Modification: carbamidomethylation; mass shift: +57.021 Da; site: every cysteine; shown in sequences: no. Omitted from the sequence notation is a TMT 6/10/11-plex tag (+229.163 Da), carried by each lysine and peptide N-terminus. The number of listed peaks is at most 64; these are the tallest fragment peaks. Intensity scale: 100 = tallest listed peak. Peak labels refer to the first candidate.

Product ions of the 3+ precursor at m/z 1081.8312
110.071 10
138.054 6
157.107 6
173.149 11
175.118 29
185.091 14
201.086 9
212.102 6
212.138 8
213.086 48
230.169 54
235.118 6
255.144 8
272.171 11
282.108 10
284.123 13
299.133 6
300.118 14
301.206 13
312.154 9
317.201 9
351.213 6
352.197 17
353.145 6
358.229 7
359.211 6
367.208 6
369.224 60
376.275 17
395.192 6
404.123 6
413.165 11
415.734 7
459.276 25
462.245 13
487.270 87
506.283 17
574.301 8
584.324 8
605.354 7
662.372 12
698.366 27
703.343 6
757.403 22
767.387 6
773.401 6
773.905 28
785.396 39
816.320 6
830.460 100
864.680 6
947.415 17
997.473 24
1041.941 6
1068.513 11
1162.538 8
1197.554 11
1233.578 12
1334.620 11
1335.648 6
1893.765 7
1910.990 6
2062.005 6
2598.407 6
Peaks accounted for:
175.12  y1 +R
272.17  y2 +P
369.22  y3 +P
506.28  y4 +H
605.35  y5 +V
662.37  y6 +G
367.21  y7++ +A
830.46  y8 +P
415.73  y8++
1162.54  y11 +GCD
1233.58  y12 +A
1334.62  y13 +T
301.21  b1 +A
358.23  b2 +G
487.27  b3 +E
584.32  b4 +P
698.37  b5 +N
785.40  b6 +S
997.47  b8 +PD
1068.51  b9 +A
1197.55  b10 +E
157.11  y1-H2O
255.14  y2-NH3
351.21  y3-H2O
352.20  y3-NH3
767.39  b6-H2O
459.28  a3
757.40  a6
185.09  int(SP)
201.09  int(AE)
212.10  int(PN)
213.09  int(PD)
235.12  int(HP)
282.11  int(SPD-H2O)
284.12  int(GEP)
299.13  int(PNS)
300.12  int(SPD)
312.15  int(PDV)
404.12  int(AGCD)
413.17  int(PDAE)
462.25  int(PAGVH)
110.07  immonium H
230.17  intact tag
Likeliest peptide: AGEPNSPDAEEANSPDVTAGCDPAGVHPPR
Estimated probability: 99%
Alternatives: nothing close
Modifications: only the fixed ones; Elemental formula: C131[13C]4H208N39[15N]O51S; Monoisotopic mass: 3242.4737 Da; Error: -0.6 ppm; Matched intensity: 82%; Cleavages seen: 20 of 29; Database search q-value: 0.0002; Measured neutral mass: 3242.472 Da

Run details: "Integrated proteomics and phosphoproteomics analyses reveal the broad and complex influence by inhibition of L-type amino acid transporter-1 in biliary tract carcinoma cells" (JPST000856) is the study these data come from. The sample was taken from Homo sapiens. The sample: strain: KKU-055; material: biliary tract cancer cells; extract: whole proteome. Proteins were proteolysed with trypsin. The instrument in this experiment was Q Exactive.